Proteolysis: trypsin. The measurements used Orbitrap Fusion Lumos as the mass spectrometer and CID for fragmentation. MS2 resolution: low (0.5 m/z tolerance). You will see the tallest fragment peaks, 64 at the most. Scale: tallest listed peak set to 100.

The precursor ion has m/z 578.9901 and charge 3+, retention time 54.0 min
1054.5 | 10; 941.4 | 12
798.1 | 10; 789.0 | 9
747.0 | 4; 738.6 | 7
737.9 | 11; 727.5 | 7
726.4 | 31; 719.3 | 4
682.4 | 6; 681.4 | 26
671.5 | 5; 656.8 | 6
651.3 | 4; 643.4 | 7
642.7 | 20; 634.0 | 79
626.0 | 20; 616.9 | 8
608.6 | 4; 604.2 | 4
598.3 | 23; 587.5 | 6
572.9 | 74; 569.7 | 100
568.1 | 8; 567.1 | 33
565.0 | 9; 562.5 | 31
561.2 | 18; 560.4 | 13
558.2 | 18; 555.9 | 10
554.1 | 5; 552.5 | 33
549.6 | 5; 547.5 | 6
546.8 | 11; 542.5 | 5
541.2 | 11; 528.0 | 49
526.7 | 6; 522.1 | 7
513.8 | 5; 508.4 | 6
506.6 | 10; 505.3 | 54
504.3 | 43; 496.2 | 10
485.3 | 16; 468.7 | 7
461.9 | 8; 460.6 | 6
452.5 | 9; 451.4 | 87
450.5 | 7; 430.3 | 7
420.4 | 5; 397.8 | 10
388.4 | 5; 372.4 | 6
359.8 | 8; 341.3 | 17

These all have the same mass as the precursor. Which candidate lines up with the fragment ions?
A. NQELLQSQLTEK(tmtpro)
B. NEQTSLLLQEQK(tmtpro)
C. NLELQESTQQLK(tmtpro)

A - NQELLQSQLTEK(tmtpro).

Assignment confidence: high
Assignments: 341.3: y3^2, 397.8: y4^2, 451.4: y1, 452.5: y1 M+1, 461.9: y5^2, 485.3: b4, 505.3: y6^2, 528.0: b9^2, 560.4: y7-H2O^2, 572.9: p-H2O^3, 598.3: b5, 616.9: y8-H2O^2, 626.0: y8^2, 634.0: b11-H2O^2, 642.7: b11^2, 681.4: y3, 726.4: b6, 727.5: b6 M+1, 747.0: y10^2, 941.4: b8, 1054.5: b9